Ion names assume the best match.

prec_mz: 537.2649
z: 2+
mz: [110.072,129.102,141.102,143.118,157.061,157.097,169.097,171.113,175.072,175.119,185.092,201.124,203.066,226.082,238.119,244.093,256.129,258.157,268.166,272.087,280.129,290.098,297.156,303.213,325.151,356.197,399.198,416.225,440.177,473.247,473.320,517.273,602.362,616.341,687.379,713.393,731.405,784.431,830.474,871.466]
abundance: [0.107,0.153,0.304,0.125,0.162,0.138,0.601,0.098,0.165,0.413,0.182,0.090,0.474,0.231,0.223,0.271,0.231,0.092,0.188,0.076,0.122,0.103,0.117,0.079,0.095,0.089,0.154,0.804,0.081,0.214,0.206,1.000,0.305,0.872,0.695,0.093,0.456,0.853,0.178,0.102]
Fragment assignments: [(175.119, "y1 +R"), (416.225, "y4 +PSG"), (517.273, "y5 +T"), (616.341, "y6 +V"), (687.379, "y7 +A"), (784.431, "y8 +P"), (871.466, "y9 +S"), (203.066, "b2 +SD"), (290.098, "b3 +S"), (399.198, "y4-NH3"), (272.087, "b3-H2O"), (440.177, "b5-H2O"), (175.072, "a2"), (141.102, "int PA-CO"), (143.118, "int AV-CO"), (157.097, "int SP-CO"), (169.097, "int PA"), (171.113, "int AV"), (185.092, "int SP"), (201.124, "int VT"), (238.119, "int SPA-H2O"), (256.129, "int SPA"), (268.166, "int PAV")]
Interpretation: SDSPAVTPSGR
Assignment confidence: very strong, 99%
Other candidates: none close
Elemental formula: C43H72N14O18; Calculated monoisotopic mass: 1072.5149 Da; Explained intensity: 73%; Measured neutral mass: 1072.515 Da

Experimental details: The study covers Spodoptera frugiperda and Trichoplusia ni. Sample conditions: strain: Sf21; material: cells; extract: tryptic peptides, high pH reversed-phase prefractionated; method: MaxQuant Andromeda peak list, HCD FTMS. The digesting enzyme was trypsin. Peaks come from MaxQuant's processed lists, in which most multiply charged fragments are given as 1+.